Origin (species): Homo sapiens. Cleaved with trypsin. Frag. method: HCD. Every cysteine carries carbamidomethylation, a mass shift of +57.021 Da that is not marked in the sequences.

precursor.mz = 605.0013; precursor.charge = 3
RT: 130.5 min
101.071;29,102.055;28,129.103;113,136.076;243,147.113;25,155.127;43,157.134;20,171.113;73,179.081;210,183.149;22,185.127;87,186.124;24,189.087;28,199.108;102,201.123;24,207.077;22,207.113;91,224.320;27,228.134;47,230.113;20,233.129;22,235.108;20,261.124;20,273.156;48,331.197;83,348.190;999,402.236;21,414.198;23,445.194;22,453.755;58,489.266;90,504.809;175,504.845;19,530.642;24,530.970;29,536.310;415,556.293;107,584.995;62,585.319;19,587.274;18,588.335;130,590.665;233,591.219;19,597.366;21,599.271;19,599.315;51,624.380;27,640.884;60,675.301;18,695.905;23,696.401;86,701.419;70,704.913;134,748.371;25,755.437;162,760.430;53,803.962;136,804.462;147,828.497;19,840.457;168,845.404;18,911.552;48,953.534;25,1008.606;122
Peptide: [Carbamyl]-YPTQSGKPPLLVSAPSK
Probability correct: 99%
Other candidates: n/a
Modified residues: carbamylation on the N-terminus
Theoretical neutral mass: 1811.9781 Da
Mass error: +2.2 ppm
Cleavages seen: 13 of 16
Residues the ladder does not order: G6-K7, P9-L10, P15-S16
Peak annotations:
mz,ion
147.113,y1 +K
331.197,y3 +PS
402.236,y4 +A
489.266,y5 +S
588.335,y6 +V
701.419,y7 +L
911.552,y9 +PL
1008.606,y10 +P
504.809,y10++
597.366,y12++ +GK
640.884,y13++ +S
704.913,y14++ +Q
755.437,y15++ +T
803.962,y16++ +P
536.310,y16+++
207.077,b1 +[Carbamyl]-Y
129.103,y1-H2O
695.905,y14-H2O++
696.401,y14-NH3++
179.081,a1
273.156,SGK internal
414.198,PTQS internal
599.315,PTQSGK internal
101.071,immonium Q
136.076,immonium Y
804.462,y16++ isotope